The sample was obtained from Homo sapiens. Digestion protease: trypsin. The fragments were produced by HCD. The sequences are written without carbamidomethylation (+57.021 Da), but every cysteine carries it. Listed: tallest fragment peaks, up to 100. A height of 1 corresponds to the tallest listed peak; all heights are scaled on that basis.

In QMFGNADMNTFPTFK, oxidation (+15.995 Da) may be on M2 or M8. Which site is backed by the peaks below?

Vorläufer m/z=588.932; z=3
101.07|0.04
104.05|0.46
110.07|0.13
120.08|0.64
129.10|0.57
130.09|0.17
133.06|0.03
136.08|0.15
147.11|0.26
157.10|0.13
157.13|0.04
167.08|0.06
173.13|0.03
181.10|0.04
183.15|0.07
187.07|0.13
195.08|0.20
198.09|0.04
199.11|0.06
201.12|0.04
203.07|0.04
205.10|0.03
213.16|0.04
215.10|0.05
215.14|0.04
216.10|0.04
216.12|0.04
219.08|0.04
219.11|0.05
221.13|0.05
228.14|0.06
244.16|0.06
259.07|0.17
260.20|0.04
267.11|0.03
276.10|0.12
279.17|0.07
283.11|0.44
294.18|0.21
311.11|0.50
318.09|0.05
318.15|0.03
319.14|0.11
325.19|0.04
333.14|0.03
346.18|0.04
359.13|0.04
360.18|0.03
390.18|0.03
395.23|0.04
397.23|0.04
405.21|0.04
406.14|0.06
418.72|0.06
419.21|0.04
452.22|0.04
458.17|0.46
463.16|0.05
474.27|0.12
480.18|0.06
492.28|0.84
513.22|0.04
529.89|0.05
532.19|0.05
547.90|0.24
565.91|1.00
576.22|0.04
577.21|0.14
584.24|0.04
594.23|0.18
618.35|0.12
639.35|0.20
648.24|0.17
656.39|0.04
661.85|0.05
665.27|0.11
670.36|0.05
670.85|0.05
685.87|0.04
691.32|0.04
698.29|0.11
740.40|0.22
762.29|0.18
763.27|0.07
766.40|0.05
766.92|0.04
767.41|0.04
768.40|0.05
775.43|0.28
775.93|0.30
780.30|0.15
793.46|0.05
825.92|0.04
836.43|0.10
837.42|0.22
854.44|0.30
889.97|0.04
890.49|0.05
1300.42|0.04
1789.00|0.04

M2 fits b2 at 276.10, b5 at 594.23 and b7 at 780.30; the alternative, M8, fails to. Site assignment: M2 (QM[+15.9949]FGNADMNTFPTFK).

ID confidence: 0.99
Fragment matches: a1 (101.07), immonium M (104.05), immonium F (120.08), y1-H2O (129.10), y1-NH3 (130.09), y1 (147.11), int(PT-H2O) (181.10), int(AD) (187.07), int(NT-H2O) (198.09), int(PT) (199.11), int(FG) (205.10), int(NT) (216.10), b2-NH3 (259.07), b2 (276.10), y2 (294.18), int(FGN) (319.14), int(TFP) (346.18), int(FGNA) (390.18), y3 (395.23), b3-NH3 (406.14), y7-H2O²⁺ (418.72), y7-NH3²⁺ (419.21), b4-NH3 (463.16), y4-H2O (474.27), y4 (492.28), b5-H2O (576.22), b5-NH3 (577.21), b5 (594.23), y5 (639.35), b6-NH3 (648.24), b6 (665.27), y6 (740.40), b7-H2O (762.29), b7-NH3 (763.27), b7 (780.30), y7-H2O (836.43), y7-NH3 (837.42), y7 (854.44)